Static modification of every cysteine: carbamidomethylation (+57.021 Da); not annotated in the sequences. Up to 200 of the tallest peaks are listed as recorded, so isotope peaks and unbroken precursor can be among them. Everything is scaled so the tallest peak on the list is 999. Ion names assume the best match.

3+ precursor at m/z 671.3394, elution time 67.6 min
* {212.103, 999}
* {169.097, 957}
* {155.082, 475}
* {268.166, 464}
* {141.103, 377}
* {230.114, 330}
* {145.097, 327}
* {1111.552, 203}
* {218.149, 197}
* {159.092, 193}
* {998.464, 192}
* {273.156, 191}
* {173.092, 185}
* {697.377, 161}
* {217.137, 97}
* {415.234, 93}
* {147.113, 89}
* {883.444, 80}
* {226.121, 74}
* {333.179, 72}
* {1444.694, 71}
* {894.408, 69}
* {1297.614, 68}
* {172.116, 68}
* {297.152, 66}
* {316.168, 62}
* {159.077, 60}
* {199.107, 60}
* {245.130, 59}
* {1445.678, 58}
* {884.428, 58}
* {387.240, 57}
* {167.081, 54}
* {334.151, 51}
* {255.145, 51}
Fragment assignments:
147.11 → y1 +K
218.15 → y2 +A
333.18 → y3 +D
697.38 → y6 +RAH
883.44 → y8 +AD
998.46 → y9 +D
1111.55 → y10 +L
1297.61 → y11 +W
1444.69 → y12 +F
173.09 → b2 +AT
230.11 → b3 +G
155.08 → b2-H2O
212.10 → b3-H2O
145.10 → a2
141.10 → AP-CO internal
159.08 → TG internal
169.10 → AP internal
226.12 → GAP internal
268.17 → PAV internal
415.23 → PAVF internal
159.09 → imm. W
ID: ATGAPAVFWLDADRAHDAK (99%)
Precursor mass error: +2.6 ppm | Explained intensity: 85% | Bonds covered: 11 of 18 | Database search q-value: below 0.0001 | Order not fixed by the main ion series: A1-T2, A4-V7, A12-D13, R14-H16

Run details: The sample under study is from Microbacterium sp. LEw-1055. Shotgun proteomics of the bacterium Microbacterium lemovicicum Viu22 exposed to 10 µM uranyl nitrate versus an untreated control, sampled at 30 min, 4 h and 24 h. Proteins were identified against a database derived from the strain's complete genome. Sample conditions: strain: Viu22. Enzymatic digestion was performed using trypsin. MS instrument: Q Exactive HF.